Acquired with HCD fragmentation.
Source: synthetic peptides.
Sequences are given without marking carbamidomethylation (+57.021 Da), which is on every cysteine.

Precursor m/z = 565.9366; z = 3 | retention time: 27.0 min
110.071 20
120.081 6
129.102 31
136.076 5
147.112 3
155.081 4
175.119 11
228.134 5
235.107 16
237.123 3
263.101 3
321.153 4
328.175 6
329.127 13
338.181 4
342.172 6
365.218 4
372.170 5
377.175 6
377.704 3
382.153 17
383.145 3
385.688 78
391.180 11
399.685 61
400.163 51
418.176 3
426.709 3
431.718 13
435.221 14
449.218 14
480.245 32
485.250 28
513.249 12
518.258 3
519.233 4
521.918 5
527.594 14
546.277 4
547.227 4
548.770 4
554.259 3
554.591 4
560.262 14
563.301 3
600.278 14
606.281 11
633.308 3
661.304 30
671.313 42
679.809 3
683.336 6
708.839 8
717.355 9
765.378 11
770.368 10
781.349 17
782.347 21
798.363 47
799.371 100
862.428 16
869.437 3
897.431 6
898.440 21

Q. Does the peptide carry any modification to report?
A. None to report.

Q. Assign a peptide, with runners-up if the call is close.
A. DFGRANHVQADFYR (99%)

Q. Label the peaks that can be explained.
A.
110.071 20 H immonium
120.081 6 F immonium
129.102 31 unknown
136.076 5 Y immonium
147.112 3 unknown
155.081 4 unknown
175.119 11 y1
228.134 5 VQ internal
235.107 16 a2
237.123 3 unknown
263.101 3 b2
321.153 4 y2-NH3
328.175 6 unknown
329.127 13 unknown
338.181 4 y2
342.172 6 unknown
365.218 4 unknown
372.170 5 unknown
377.175 6 unknown
377.704 3 unknown
382.153 17 unknown
383.145 3 unknown
385.688 78 unknown
391.180 11 unknown
399.685 61 b7 2+
400.163 51 unknown
418.176 3 unknown
426.709 3 unknown
431.718 13 unknown
435.221 14 unknown
449.218 14 b8 2+
480.245 32 unknown
485.250 28 y3
513.249 12 b9 2+
518.258 3 y8 2+
519.233 4 unknown
521.918 5 unknown
527.594 14 y13 3+
546.277 4 unknown
547.227 4 unknown
548.770 4 b10 2+
554.259 3 unknown
554.591 4 unknown
560.262 14 precursor-NH3 3+
563.301 3 unknown
600.278 14 y4
606.281 11 b11 2+
633.308 3 a6
661.304 30 b6
671.313 42 y5
679.809 3 b12 2+
683.336 6 unknown
708.839 8 y12-NH3 2+
717.355 9 y12 2+
765.378 11 unknown
770.368 10 a7
781.349 17 unknown
782.347 21 y6-NH3
798.363 47 b7
799.371 100 y6
862.428 16 unknown
869.437 3 a8
897.431 6 b8
898.440 21 y7